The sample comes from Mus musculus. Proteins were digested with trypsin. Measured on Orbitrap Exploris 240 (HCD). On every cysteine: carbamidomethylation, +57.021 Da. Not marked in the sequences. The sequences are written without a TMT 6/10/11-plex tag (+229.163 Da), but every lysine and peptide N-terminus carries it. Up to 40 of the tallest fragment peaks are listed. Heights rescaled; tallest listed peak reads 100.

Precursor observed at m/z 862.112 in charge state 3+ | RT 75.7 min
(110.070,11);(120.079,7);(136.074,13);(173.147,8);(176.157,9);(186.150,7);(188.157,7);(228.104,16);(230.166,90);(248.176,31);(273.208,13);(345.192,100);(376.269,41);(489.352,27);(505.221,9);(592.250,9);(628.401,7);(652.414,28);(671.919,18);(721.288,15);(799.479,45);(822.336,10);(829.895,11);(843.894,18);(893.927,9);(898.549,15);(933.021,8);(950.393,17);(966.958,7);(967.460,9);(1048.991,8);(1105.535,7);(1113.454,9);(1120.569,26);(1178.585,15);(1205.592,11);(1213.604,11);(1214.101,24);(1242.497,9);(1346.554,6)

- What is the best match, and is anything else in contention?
  N(+0.98)CSETQYESKVFYLK
Confidence: secure, 99%

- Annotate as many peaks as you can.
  {"376.269": "y(1) +K", "489.352": "y(2) +L", "652.414": "y(3) +Y", "799.479": "y(4) +F", "898.549": "y(5) +V", "628.401": "y(6)++ +K", "671.919": "y(7)++ +S", "1120.569": "y(14)++", "345.192": "b(1) +N(+0.98)", "505.221": "b(2) +C", "592.250": "b(3) +S", "721.288": "b(4) +E", "822.336": "b(5) +T", "950.393": "b(6) +Q", "1113.454": "b(7) +Y", "1242.497": "b(8) +E", "843.894": "b(10)++ +SK", "966.958": "b(12)++ +VF", "120.079": "imm. F", "136.074": "imm. Y", "230.166": "whole tag", "967.460": "b(12)++ iso1"}

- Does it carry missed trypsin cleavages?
  1 left uncut: after K10.

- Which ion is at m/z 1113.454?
  m/z 1113.454 is identified as b(7), representing the first 7 residues (NCSETQY), charge 1+.

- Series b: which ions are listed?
  b1, b2, b3, b4, b5, b6, b7, b8, b10 and b12.

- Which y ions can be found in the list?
  y1, y2, y3, y4, y5, y6, y7 and y14.